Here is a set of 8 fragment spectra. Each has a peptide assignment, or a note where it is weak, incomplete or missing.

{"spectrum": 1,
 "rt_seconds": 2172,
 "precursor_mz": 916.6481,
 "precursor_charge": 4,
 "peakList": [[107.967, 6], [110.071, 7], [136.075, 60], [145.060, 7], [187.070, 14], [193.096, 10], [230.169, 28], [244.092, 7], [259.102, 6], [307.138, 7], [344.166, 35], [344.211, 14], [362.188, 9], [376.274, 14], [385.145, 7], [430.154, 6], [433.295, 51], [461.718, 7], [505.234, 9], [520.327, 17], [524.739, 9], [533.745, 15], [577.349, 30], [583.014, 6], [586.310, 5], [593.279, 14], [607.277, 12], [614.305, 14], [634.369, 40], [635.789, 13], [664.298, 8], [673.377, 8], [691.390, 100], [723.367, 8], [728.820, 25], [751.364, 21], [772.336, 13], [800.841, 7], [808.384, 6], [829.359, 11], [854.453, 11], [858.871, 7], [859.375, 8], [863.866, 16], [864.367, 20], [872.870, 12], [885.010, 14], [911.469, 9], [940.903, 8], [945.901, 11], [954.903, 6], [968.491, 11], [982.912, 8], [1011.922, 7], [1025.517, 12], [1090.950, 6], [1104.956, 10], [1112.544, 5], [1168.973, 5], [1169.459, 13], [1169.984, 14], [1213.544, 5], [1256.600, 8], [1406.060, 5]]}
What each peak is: 376.274 y1+ +K[TMT6plex] | 433.295 y2+ +G | 520.327 y3+ +S | 577.349 y4+ +G | 634.369 y5+ +G | 691.390 y6+ +G | 854.453 y7+ +Y | 911.469 y8+ +G | 968.491 y9+ +G | 1025.517 y10+ +G | 1112.544 y11+ +S | 1256.600 y13+ +SG | 344.211 b2+ +[TMT6plex]-GG | 614.305 b6+ | 751.364 b7+ +H | 808.384 b8+ +G | 461.718 b10++ +GG | 505.234 b11++ +S | 533.745 b12++ +G | 1213.544 b13+ +F | 607.277 b13++ | 635.789 b14++ +G | 664.298 b15++ +G | 728.820 b16++ +E | 772.336 b17++ +S | 800.841 b18++ +G | 829.359 b19++ +G | 872.870 b20++ +S | 982.912 b22++ +YG | 1168.973 b26++ | 673.377 y6-H2O+ | 524.739 b12-H2O++ | 863.866 b20-H2O++ | 586.310 a6+ | 723.367 a7+ | 145.060 int(GS) | 187.070 int(GE) | 244.092 int(GGE) | 259.102 int(GGGS) | 110.071 imm H | 136.075 imm Y | 230.169 cleaved tag | 864.367 b20-H2O++ M+1
Sequence: [TMT6plex]-GGS[Dehydrated]GGSHGGGSGFGGESGGSYGGGEEASGSGGGYGGGSGK[TMT6plex] (tentative); [TMT6plex]-GGSGGS[Dehydrated]HGGGSGFGGESGGSYGGGEEASGSGGGYGGGSGK[TMT6plex] (tentative)
Protein: Keratin, type I cytoskeletal 9 (KRT9, P35527)

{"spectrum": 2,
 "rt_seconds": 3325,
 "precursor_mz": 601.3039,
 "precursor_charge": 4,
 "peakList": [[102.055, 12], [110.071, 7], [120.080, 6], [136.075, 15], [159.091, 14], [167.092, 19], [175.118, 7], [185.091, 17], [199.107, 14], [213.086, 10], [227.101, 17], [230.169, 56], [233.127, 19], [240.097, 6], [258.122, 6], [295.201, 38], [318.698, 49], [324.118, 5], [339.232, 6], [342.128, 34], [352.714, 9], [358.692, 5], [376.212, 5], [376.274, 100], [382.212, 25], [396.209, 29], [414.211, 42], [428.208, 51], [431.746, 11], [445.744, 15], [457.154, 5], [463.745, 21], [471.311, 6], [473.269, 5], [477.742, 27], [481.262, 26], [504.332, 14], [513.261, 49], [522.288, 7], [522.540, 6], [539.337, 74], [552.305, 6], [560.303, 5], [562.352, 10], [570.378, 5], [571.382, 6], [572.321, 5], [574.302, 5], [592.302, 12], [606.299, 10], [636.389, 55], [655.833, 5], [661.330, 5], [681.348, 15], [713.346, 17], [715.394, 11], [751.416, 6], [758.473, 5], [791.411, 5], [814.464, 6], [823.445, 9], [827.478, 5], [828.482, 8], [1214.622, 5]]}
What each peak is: 376.274 y1+ +K[TMT6plex] | 539.337 y2+ +Y | 636.389 y3+ +P | 318.698 y3++ | 751.416 y4+ +D | 376.212 y4++ | 661.330 b3+ +[TMT6plex]-HM[Oxidation]F | 428.208 b4++ +H[Carbamidomethyl] | 477.742 b5++ +V | 513.261 b6++ +A | 606.299 b7++ +W | 655.833 b8++ +V | 713.346 b9++ +D | 791.411 b4-CH4SO+ | 339.232 a1+ | 185.091 int(DP-CO) | 199.107 int(PE-CO) | 213.086 int(DP) | 227.101 int(PE) | 258.122 int(AW) | 324.118 int(DPE-H2O) | 342.128 int(DPE) | 457.154 int(DPED) | 102.055 imm E | 110.071 imm H | 120.080 imm F | 136.075 imm Y | 159.091 imm W | 230.169 cleaved tag
Sequence: [TMT6plex]-HM[Oxidation]FH[Carbamidomethyl]VAWVDPEDPYK[TMT6plex] (leaning); [TMT6plex]-H[Carbamidomethyl]M[Oxidation]FHVAWVDPEDPYK[TMT6plex] (doubtful)

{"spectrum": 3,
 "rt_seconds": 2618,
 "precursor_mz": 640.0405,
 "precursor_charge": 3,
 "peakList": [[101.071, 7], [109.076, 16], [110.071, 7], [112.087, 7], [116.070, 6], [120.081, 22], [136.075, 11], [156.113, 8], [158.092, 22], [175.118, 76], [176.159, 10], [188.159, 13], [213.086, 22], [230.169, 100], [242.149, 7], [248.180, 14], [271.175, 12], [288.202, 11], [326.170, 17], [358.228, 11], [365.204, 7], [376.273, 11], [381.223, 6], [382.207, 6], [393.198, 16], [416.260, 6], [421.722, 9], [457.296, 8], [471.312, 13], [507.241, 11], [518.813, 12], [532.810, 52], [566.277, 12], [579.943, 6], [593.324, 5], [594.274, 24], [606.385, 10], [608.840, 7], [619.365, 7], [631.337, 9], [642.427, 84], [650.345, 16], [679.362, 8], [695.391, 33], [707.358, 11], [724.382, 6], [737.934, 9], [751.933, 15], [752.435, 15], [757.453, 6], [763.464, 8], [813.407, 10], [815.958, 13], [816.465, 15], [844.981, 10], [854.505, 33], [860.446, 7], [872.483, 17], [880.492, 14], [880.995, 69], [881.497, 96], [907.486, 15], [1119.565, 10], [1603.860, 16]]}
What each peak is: 175.118 y1+ +R | 288.202 y2+ +L | 416.260 y3+ +Q | 642.427 y5+ +LI | 757.453 y6+ +D | 854.505 y7+ +P | 606.385 y8++ +K[TMT6plex] | 763.464 y11++ +NSI | 393.198 b1+ +[TMT6plex]-M[Dioxidation] | 507.241 b2+ +N | 594.274 b3+ +S | 707.358 b4+ +I | 532.810 b5++ +K[TMT6plex] | 695.391 b8++ +PDL | 751.933 b9++ +I | 815.958 b10++ +Q | 158.092 y1-NH3+ | 271.175 y2-NH3+ | 365.204 a1+ | 566.277 a3+ | 679.362 a4+ | 326.170 int(PDL) | 101.071 imm Q | 112.087 imm R-NH3 | 230.169 cleaved tag | 752.435 b9++ M+1 | 816.465 b10++ M+1
Sequence: [TMT6plex]-M[Dioxidation]NSIK[TMT6plex]PDLIQLR (fairly confident)
Modified residues: a TMT 6/10/11-plex tag on the N-terminus, dioxidation on M1 and a TMT 6/10/11-plex tag on K5

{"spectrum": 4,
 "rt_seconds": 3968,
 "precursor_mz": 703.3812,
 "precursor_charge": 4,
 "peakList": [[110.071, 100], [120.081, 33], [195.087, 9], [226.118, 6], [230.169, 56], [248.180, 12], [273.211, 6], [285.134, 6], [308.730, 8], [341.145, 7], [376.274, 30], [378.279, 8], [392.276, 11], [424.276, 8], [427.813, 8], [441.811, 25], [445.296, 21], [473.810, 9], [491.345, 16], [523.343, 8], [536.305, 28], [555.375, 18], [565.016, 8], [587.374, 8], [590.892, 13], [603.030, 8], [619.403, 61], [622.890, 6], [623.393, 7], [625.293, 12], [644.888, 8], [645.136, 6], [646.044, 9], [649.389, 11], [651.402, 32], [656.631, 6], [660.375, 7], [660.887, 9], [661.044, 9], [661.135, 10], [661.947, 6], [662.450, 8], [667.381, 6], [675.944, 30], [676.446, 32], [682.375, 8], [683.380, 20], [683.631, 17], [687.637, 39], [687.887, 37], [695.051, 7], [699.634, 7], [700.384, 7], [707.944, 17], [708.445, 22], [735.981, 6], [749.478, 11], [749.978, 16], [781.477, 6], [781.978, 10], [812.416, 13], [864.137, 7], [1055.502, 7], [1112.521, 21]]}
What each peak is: 376.274 y1+ +K[TMT6plex] | 536.305 y2+ +C[Carbamidomethyl] | 649.389 y3+ +L | 812.416 y4+ +M[Dioxidation] | 1055.502 y6+ +NE | 1112.521 y7+ +G | 625.293 y8++ +H | 424.276 b3++ +[TMT6plex]-M[Oxidation]K[TMT6plex]L | 473.810 b4++ +V | 523.343 b5++ +V | 587.374 b6++ +Q | 622.890 b7++ +A | 651.402 b8++ +G | 707.944 b9++ +L | 781.477 b10++ +F | 110.071 imm H | 120.081 imm F | 230.169 cleaved tag | 623.393 b7++ M+1 | 708.445 b9++ M+1 | 781.978 b10++ M+1
Sequence: [TMT6plex]-M[Oxidation]K[TMT6plex]LVVQAGLFHGNEM[Dioxidation]LC[Carbamidomethyl]K[TMT6plex] (fairly confident)
Modified residues: a TMT 6/10/11-plex tag on the N-terminus, oxidation on M1, a TMT 6/10/11-plex tag on K2, dioxidation on M15, carbamidomethylation on C17 and a TMT 6/10/11-plex tag on K18

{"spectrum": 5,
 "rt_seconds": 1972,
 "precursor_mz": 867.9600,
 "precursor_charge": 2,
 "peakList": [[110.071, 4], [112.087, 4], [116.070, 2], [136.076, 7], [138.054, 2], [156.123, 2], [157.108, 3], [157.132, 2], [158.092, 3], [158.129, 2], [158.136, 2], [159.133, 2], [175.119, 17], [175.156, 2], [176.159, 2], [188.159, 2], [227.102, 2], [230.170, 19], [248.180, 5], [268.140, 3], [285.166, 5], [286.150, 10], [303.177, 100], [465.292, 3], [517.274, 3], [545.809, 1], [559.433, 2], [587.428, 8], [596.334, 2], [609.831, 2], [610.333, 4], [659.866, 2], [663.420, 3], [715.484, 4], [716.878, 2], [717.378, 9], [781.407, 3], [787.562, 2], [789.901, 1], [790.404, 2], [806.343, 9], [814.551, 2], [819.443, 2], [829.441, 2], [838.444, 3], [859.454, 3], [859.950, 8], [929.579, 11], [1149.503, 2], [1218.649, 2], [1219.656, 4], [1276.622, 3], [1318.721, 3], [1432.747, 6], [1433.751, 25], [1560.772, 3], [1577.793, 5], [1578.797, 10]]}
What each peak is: 175.119 y1+ +R | 303.177 y2+ +Q | 517.274 y4+ +VD | 806.343 y6+ +C[Carbamidomethyl]E | 587.428 b1+ +[TMT6plex]-K[TMT6plex] | 715.484 b2+ +Q | 814.551 b3+ +V | 929.579 b4+ +N[Deamidated] | 1218.649 b6+ +C[Carbamidomethyl]E | 609.831 b6++ | 1432.747 b8+ +VD | 716.878 b8++ | 157.108 y1-H2O+ | 158.092 y1-NH3+ | 285.166 y2-H2O+ | 286.150 y2-NH3+ | 559.433 a1+ | 859.454 prec-NH3++ | 112.087 imm R-NH3 | 230.170 cleaved tag
Sequence: [TMT6plex]-K[TMT6plex]QVN[Deamidated]C[Carbamidomethyl]EVDQR (confident)
Modified residues: a TMT 6/10/11-plex tag on the N-terminus, a TMT 6/10/11-plex tag on K1, deamidation on N4 and carbamidomethylation on C5
Protein: Acetyl-CoA carboxylase 1 (Acaca, Q5SWU9)

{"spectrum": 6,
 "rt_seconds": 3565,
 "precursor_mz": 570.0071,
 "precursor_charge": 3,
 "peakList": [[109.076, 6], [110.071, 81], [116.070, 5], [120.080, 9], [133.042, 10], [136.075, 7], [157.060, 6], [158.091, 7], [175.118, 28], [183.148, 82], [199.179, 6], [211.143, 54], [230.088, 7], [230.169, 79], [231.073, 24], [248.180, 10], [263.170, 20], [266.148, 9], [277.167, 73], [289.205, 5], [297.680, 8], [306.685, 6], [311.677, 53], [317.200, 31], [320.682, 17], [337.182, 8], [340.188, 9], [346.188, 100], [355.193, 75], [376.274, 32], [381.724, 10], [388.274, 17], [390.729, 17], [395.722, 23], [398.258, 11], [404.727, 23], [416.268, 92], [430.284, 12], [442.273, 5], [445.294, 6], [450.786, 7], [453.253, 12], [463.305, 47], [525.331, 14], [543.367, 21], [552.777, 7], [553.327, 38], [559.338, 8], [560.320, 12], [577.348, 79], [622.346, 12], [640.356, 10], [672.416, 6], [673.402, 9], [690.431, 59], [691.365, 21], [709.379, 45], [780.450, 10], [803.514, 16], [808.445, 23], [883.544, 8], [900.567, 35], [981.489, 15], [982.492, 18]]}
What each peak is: no ion series assigned
Sequence: no confident match

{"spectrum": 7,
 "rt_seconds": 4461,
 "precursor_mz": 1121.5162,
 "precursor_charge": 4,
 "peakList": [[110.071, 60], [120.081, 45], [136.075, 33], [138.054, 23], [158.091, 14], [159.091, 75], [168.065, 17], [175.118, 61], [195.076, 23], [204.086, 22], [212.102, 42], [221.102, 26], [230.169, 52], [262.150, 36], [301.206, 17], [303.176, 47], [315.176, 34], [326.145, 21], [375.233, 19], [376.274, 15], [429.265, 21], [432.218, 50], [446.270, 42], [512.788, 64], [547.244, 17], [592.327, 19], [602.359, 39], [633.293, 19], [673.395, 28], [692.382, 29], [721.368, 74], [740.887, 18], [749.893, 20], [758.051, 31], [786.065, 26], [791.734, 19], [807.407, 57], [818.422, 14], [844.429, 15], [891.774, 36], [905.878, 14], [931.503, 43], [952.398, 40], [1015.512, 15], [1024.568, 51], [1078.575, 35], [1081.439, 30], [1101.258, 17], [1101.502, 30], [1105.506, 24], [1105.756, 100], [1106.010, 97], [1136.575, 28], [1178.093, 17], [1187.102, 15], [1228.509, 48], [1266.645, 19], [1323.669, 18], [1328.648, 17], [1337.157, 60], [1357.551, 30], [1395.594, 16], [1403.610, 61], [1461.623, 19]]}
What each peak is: 175.118 y1+ +R | 303.176 y2+ +Q | 432.218 y3+ +E | 547.244 y4+ +D | 1403.610 y23++ | 301.206 b1+ +[TMT6plex]-A | 429.265 b2+ +Q | 592.327 b3+ +Y | 721.368 b4+ +E | 818.422 b5+ +P | 931.503 b6+ +L | 1078.575 b7+ +F | 158.091 y1-NH3+ | 1105.506 prec-CH4SO++++ | 110.071 imm H | 120.081 imm F | 136.075 imm Y | 230.169 cleaved tag | 1105.756 prec-CH4SO++++ M+1 | 1106.010 prec-CH4SO++++ M+2
Sequence: [TMT6plex]-AQYEPLFHM[Oxidation]LSDPEAYVFTC[Carbamidomethyl]VNQTAEQQELEDEQR + a sodium ion in place of a proton (+21.982 Da) (site open) (doubtful)

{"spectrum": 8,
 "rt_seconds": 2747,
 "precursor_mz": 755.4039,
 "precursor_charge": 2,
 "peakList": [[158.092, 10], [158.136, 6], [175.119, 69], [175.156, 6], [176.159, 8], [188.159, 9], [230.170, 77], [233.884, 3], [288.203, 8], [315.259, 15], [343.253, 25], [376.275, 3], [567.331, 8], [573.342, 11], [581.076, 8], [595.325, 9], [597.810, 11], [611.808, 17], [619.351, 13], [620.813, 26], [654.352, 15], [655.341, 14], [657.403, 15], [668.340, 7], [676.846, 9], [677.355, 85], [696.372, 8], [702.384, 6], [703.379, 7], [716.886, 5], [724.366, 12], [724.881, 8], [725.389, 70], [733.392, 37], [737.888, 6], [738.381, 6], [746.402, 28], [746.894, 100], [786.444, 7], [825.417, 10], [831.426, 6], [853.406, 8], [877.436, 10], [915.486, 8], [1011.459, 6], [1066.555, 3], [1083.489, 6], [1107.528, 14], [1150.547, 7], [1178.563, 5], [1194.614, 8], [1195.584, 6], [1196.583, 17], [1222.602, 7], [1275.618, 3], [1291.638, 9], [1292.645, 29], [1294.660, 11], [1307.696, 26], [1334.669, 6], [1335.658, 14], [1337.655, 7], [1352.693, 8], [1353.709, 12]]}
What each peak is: 175.119 y1+ +R | 288.203 y2+ +L | 657.403 y5+ +QLQ | 786.444 y6+ +E | 915.486 y7+ +E | 343.253 b1+ +[TMT6plex]-I | 595.325 b3+ +TE[Cation:Na] | 724.366 b4+ +E | 853.406 b5+ +E | 1222.602 b8+ +QLQ | 158.092 y1-NH3+ | 315.259 a1+ | 567.331 a3+ | 696.372 a4+ | 825.417 a5+ | 1194.614 a8+ | 746.402 prec-H2O++ | 746.894 prec-NH3++ | 230.170 cleaved tag
Sequence: [TMT6plex]-ITEEEQLQLR with a sodium ion in place of a proton (+21.982 Da) (unlocalised) (fairly confident)
Protein: Phosphatidylinositol 4,5-bisphosphate 3-kinase catalytic subunit delta isoform (Pik3cd, Q3T9Y0)

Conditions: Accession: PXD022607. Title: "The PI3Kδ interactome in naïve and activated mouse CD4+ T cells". The analysed material came from Mus musculus. Conditions of this sample: material: CD4+ T cell blasts; extract: streptavidin affinity purification; mixed: p110δ-AviTag vs control pull-down, unstimulated vs TCR-stimulated. Proteolytic enzyme: trypsin. Instrument: Q Exactive Plus, HCD.